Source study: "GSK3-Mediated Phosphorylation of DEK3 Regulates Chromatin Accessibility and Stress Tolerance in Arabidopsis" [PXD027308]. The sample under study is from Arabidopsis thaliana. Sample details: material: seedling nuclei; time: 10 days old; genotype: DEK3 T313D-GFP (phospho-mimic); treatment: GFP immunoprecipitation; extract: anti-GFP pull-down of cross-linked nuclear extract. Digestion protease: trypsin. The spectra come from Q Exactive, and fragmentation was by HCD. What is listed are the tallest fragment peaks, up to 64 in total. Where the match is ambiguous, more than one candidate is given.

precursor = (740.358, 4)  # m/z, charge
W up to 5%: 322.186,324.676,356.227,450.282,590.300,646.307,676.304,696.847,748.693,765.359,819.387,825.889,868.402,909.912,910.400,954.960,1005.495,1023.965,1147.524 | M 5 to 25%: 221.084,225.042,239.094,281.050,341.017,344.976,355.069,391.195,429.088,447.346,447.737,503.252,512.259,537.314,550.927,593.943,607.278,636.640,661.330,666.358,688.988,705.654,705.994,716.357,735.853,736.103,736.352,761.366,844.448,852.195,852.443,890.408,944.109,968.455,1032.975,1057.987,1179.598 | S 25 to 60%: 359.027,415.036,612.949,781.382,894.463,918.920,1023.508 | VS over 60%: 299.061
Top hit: KGGLSTGDKPGGEHAEEEGVEIDESKFR
Certainty: 99%
Modified residues: none
Formula: C124H196N36O48
Theoretical neutral mass: 2957.4003 Da
Intensity explained: 57%
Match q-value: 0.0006
Peak assignments: y2 at 322.19, y5-H2O²⁺ at 324.68, b4 at 356.23, y6²⁺ at 391.20, y7²⁺ at 447.74, y3 at 450.28, y8-H2O²⁺ at 503.25, y8²⁺ at 512.26, y4 at 537.31, b17³⁺ at 550.93, y10²⁺ at 590.30, b18³⁺ at 593.94, b19³⁺ at 612.95, y11-NH3²⁺ at 646.31, b14²⁺ at 661.33, y5 at 666.36, b21³⁺ at 688.99, b15²⁺ at 696.85, y19³⁺ at 705.65, y19³⁺ iso1 at 705.99, b8 at 716.36, prec-H2O⁴⁺ at 735.85, prec-NH3⁴⁺ at 736.10, prec-NH3⁴⁺ iso1 at 736.35, b16²⁺ at 761.37, y6 at 781.38, y14²⁺ at 819.39, b17²⁺ at 825.89, b9 at 844.45, y24³⁺ at 868.40, b18²⁺ at 890.41, y7 at 894.46, b19-H2O²⁺ at 909.91, b19-NH3²⁺ at 910.40, b19²⁺ at 918.92, y27³⁺ at 944.11, b20²⁺ at 968.46, y8-H2O at 1005.50, y8 at 1023.51, b21-H2O²⁺ at 1023.97, b21²⁺ at 1032.98, y19²⁺ at 1057.99, y10 at 1179.60